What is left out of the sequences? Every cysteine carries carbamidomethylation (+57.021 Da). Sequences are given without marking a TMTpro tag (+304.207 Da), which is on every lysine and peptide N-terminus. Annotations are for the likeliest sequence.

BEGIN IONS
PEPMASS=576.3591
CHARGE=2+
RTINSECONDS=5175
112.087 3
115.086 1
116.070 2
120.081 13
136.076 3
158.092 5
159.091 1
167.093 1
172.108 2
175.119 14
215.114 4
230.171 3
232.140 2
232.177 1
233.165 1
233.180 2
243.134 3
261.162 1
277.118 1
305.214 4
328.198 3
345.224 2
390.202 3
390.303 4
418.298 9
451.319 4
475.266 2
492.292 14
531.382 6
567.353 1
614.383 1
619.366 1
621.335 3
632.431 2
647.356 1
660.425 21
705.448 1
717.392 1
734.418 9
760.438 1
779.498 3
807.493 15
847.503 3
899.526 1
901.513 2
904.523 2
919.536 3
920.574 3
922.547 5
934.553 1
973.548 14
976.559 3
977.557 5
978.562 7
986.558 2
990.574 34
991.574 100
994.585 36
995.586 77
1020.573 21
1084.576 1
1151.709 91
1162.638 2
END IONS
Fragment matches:
- 175.119: y1+
- 232.140: y2+
- 345.224: y3+
- 492.292: y4+
- 621.335: y5+
- 734.418: y6+
- 418.298: b1+
- 531.382: b2+
- 660.425: b3+
- 807.493: b4+
- 920.574: b5+
- 158.092: y1-NH3+
- 215.114: y2-NH3+
- 328.198: y3-NH3+
- 475.266: y4-NH3+
- 717.392: y6-NH3+
- 390.303: a1+
- 632.431: a3+
- 779.498: a4+
- 567.353: prec-H2O++
- 1151.709: prec+
- 390.202: internal-LEF
- 112.087: immonium R-NH3
- 120.081: immonium F
- 305.214: whole tag
Possible sequences: {"ILEFLGR": "50%", "LLEFIGR": "50%"}
I/L variants: identical fragment masses.
Observed mass: 1150.704 Da

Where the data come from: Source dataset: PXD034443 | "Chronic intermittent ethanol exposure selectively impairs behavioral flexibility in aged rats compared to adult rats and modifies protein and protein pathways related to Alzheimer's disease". The specimen is from Rattus norvegicus. The sample: material: hippocampus; time: aged (70 weeks old at start); tmt mix: ethanol gavage and water gavage rats; fraction: 20. Protein digestion was performed with trypsin. Spectrometer: Q Exactive HF.